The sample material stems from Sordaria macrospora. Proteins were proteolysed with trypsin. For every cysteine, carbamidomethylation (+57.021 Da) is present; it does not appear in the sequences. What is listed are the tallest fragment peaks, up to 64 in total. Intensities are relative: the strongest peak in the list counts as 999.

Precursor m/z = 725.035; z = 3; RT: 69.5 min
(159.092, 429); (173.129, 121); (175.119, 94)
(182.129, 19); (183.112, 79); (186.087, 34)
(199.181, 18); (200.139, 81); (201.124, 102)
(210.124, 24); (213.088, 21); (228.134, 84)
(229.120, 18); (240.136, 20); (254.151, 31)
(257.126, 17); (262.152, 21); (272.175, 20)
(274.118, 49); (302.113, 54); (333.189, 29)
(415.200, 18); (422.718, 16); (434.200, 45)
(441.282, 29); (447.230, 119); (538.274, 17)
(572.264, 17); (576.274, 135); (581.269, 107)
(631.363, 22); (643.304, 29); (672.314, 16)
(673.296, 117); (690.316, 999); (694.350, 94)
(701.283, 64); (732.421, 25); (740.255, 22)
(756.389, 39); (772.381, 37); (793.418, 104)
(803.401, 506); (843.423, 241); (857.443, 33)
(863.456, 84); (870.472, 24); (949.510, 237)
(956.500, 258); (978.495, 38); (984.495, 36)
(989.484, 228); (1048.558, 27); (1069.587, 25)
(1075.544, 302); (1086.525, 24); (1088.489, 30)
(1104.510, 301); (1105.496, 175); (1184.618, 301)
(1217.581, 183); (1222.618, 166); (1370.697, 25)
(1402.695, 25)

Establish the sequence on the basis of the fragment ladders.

The precursor ion (m/z 725.035, charge 3+) has a neutral mass of 2172.083 Da.

We read the y series from the C-terminus, starting from water plus a proton (19.018):
y1 175.119: +156.101 = R
y2 262.152: +87.033 = S
y3 333.189: +71.037 = A
y4 447.230: +114.041 = N
y5 576.274: +129.044 = E
y6 690.316: +114.042 = N
y7 803.401: +113.085 = L/I
y8 989.484: +186.083 = W
y9 1104.510: +115.026 = D
y10 1217.581: +113.071 = L/I
What remains between the final y ion and the whole peptide (MH+)? 955.51 = residues left unassigned

b ladder, read from the N-terminal end, beginning with a proton (1.007):
b2 201.124: +200.117 = a gap that could be L/I + S, or T + V
b(n) 772.381: +571.257 = residues left unassigned
b(n) 843.423: +71.042 = A
b(n) 956.500: +113.077 = L/I
b(n) 1069.587: +113.087 = L/I
b(n) 1184.618: +115.031 = D
b(n) 1370.697: +186.079 = W

From these steps alone: (200.117 Da)(571.257 Da)ALLDWLNENASR. L stands for leucine or isoleucine, which have the same mass.

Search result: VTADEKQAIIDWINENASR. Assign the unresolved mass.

- VT: calculated 200.116, observed 200.117
- ADEKQ: calculated 571.260, observed 571.257
Calculated mass 2172.081 Da; observed 2172.083 Da.

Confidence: secure, 99%
Assignments:
159.092 → imm W
173.129 → a2
175.119 → y1
183.112 → b2-H2O
186.087 → int NA
200.139 → int IN-CO
201.124 → b2
228.134 → int IN
229.120 → int ID
254.151 → b3-H2O
262.152 → y2
274.118 → int DW-CO
302.113 → int DW
333.189 → y3
415.200 → int IDW
441.282 → int KQAI
447.230 → y4
576.274 → y5
672.314 → y6-H2O
673.296 → y6-NH3
690.316 → y6
756.389 → y13-H2O++
772.381 → b7
803.401 → y7
843.423 → b8
956.500 → b9
989.484 → y8
1069.587 → b10
1104.510 → y9
1184.618 → b11
1217.581 → y10
1370.697 → b12